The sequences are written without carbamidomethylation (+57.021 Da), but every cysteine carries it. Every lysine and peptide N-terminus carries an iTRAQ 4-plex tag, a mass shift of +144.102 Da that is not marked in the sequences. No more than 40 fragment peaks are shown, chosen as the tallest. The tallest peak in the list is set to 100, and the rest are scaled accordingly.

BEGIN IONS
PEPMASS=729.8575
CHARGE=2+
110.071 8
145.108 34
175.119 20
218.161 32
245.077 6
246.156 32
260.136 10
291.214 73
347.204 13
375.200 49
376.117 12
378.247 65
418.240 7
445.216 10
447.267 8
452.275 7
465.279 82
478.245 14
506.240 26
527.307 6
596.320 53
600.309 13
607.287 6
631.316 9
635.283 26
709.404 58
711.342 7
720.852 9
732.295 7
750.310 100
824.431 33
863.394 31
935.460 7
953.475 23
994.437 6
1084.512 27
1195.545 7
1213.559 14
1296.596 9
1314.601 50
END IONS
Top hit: TEMEDLMSSK 0.99
Modified residues: only the fixed ones
Theoretical neutral mass: 1457.6986 Da
Mass error: +1.3 ppm
Explained intensity: 85%
Bond coverage: 9 of 9
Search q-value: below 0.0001
Precursor neutral mass: 1457.700 Da
Residues whose order the peaks leave open: none
Ion assignments: y1 = 291.214; y2 = 378.247; y3 = 465.279; y4 = 596.320; y5 = 709.404; y6 = 824.431; y7 = 953.475; y8 = 1084.512; y9 = 1213.559; y9++ = 607.287; b1 = 246.156; b2 = 375.200; b3 = 506.240; b4 = 635.283; b5 = 750.310; b6 = 863.394; b7 = 994.437; y3-H2O = 447.267; y7-H2O = 935.460; y9-H2O = 1195.545; b5-H2O = 732.295; a1 = 218.161; a2 = 347.204; a3 = 478.245; precursor-H2O++ = 720.852; internal-ED = 245.077; internal-MED = 376.117; intact tag = 145.108

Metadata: Taxon: Mus musculus. Recorded for this sample: material: sperm; itraq mix: Cmtm4 knockout and wild type. The proteins had been digested by trypsin. MS used: Q Exactive.